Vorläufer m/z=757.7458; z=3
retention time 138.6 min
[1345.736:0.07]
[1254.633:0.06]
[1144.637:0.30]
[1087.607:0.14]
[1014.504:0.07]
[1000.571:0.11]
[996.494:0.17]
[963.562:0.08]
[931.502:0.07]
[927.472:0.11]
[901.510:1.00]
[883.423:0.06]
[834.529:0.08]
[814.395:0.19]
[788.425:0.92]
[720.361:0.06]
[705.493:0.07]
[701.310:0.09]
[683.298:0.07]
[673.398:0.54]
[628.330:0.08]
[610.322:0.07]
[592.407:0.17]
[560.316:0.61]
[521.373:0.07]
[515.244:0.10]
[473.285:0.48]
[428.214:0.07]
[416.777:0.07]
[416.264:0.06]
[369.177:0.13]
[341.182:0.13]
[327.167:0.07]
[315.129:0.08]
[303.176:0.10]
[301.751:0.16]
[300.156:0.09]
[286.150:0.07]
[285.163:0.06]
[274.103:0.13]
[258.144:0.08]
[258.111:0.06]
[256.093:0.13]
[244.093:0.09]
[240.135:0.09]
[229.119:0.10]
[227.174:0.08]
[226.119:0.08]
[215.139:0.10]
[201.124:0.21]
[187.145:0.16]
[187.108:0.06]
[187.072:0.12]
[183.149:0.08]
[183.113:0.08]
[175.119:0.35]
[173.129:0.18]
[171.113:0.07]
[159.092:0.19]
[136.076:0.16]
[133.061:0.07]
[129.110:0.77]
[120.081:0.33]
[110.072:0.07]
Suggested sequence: ADSLQDALLSLGSVIDISGLQR (prob. 99%)
Modifications: none | Error: +1.7 ppm | Share of listed intensity explained: 68% | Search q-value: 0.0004 | Source protein: cGMP-dependent 3',5'-cyclic phosphodiesterase (PDE2A, O00408) | Location: 44-65 | Organism: Homo sapiens | Observed mass: 2270.216 Da | Termini: one end was not made by the enzyme
Identified fragments: 175.119: y1; 303.176: y2; 416.264: y3; 473.285: y4; 560.316: y5; 673.398: y6; 788.425: y7; 901.510: y8; 1000.571: y9; 1087.607: y10; 1144.637: y11; 187.072: b2; 274.103: b3; 515.244: b5; 701.310: b7; 814.395: b8; 927.472: b9; 1014.504: b10; 286.150: y2-NH3; 256.093: b3-H2O; 369.177: b4-H2O; 683.298: b7-H2O; 996.494: b10-H2O; 1254.633: b13-NH3; 171.113: internal LG; 173.129: internal SL-CO; 183.113: internal SL-H2O; 187.108: internal SV; 201.124: internal SL; 227.174: internal LL; 229.119: internal ID; 240.135: internal SLG-H2O; 244.093: internal QD; 258.144: internal SLG; 300.156: internal DAL; 315.129: internal QDA; 428.214: internal LQDA

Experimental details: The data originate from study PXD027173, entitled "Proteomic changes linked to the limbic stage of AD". The sample material stems from Homo sapiens. Sample conditions: material: brain tissue, entorhinal cortex; clinical group: Alzheimer's disease (Braak stage III-IV); extract: NAS-d3 chemical acetylation, unenriched peptides (global proteome and acetylome). The enzyme used for digestion was trypsin. MS/MS on Q Exactive HF, fragmentation by HCD.